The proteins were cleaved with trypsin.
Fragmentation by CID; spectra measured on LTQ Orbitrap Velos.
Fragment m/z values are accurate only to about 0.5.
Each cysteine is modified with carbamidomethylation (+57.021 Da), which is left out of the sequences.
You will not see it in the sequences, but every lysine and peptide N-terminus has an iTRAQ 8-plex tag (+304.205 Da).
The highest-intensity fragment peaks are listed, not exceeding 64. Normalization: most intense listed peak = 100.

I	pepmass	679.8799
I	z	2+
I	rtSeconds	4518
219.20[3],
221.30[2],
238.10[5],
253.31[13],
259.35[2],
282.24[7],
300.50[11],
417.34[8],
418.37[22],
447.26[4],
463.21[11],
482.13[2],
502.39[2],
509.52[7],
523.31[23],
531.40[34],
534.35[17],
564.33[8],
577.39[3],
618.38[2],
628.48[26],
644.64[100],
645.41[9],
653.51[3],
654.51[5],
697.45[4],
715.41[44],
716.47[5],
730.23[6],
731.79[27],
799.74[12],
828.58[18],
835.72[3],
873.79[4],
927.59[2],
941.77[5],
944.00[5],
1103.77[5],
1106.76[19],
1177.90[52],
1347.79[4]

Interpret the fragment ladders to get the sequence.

Precursor neutral mass is 1357.745 Da (m/z 679.8799, charge state 2+).

With water plus a proton (19.018) as the starting point, the y ladder from the C-terminus reads:
y2 253.31: +234.29 = a gap that could be A + Y, or F + S, or H + P, or M(+15.99) + S
y4 531.40: +278.09 = a gap that could be D + Y, or F + M, or M + M(+15.99)
y5 628.48: +97.08 = P
y6 715.41: +86.93 = S
y7 828.58: +113.17 = L/I
y8 941.77: +113.19 = L/I
Remaining mass between the last y ion and MH+: 416.98 = L/I with the terminal +304.21

b ladder as read from the N-terminus, with a proton (1.007) as the base:
b1 418.37: +417.36 = L/I with the terminal +304.21
b3 644.64: +226.27 = a gap that could be E + P, or L/I + L/I
b4 731.79: +87.15 = S
b? 1106.76: +374.97 = a gap that this step does not resolve
b? 1177.90: +71.14 = A
Mass difference, last b ion to MH+ minus H2O: 162.84 = Y

Putting the steps together: LLLSP[278.09]AY. This is not a full sequence. L = Leu or Ile.

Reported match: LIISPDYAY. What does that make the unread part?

DY weighs 278.090, for the gap of 278.09.
The whole peptide comes to 1357.744 Da, against 1357.745 measured.

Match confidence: almost certain
What each peak is:
y2: 253.31
b1: 418.37
y4: 531.40
y5: 628.48
b3: 644.64
y6-H2O: 697.45
y6: 715.41
y6 isotope: 716.47
b4: 731.79
y7: 828.58
y8: 941.77
b7: 1106.76
b8: 1177.90